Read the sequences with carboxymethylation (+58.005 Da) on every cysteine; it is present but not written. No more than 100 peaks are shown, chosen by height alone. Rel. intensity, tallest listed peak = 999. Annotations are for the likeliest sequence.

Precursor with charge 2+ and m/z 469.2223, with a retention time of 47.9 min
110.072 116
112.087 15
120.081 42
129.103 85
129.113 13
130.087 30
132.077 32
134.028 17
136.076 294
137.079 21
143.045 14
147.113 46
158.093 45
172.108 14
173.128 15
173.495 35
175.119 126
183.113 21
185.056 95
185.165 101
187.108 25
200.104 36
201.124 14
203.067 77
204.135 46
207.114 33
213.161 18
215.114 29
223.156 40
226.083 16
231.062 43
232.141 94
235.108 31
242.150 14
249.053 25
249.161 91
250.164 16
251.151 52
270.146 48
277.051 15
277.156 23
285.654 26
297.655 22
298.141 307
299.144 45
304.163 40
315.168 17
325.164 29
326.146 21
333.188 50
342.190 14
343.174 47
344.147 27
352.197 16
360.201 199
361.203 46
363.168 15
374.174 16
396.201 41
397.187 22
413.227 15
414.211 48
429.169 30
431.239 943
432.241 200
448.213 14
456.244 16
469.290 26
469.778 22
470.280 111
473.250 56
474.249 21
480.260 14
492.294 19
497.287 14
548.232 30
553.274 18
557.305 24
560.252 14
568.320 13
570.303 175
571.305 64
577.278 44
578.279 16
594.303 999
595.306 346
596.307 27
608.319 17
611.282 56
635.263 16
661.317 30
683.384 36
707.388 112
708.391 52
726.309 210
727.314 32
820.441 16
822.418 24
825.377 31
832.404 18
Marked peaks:
175.119	y1+
232.141	y2+
360.201	y3+
431.239	y4+
594.303	y5+
297.655	y5++
707.388	y6+
231.062	b2+
344.147	b3+
158.093	y1-NH3+
215.114	y2-NH3+
342.190	y3-H2O+
343.174	y3-NH3+
413.227	y4-H2O+
414.211	y4-NH3+
577.278	y5-NH3+
203.067	a2+
172.108	int(AQ-CO)
173.128	int(SL-CO)
183.113	int(SL-H2O)
200.104	int(AQ)
201.124	int(SL)
207.114	int(YA-CO)
235.108	int(YA)
249.161	int(LY-CO)
277.156	int(LY)
363.168	int(YAQ)
112.087	Imm-R-NH3
129.113	Imm-R
136.076	Imm-Y
137.079	Imm-Y 13C
250.164	int(LY-CO) 13C
361.203	y3+ 13C
432.241	y4+ 13C
578.279	y5-NH3+ 13C
595.306	y5+ 13C
596.307	y5+ 13C2
708.391	y6+ 13C
Ranking:
- [Formyl]-DSLYAQGR, probability 0.65
- DS[Formyl]LYAQGR, probability 0.25
The fragments leave the site open.
Protein match: Ribosomal protein eL42-like (RPL36AL, Q969Q0)
Residues: 31-38
Neutral mass: 936.430 Da

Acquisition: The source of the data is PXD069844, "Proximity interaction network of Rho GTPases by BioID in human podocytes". Species of origin: Homo sapiens. The sample: material: immortalized podocytes, streptavidin pulldown; treatment: BioID bait Rac1; genotype: nucleotide-free mutant. enzyme=trypsin. The measurements were made on Orbitrap Fusion.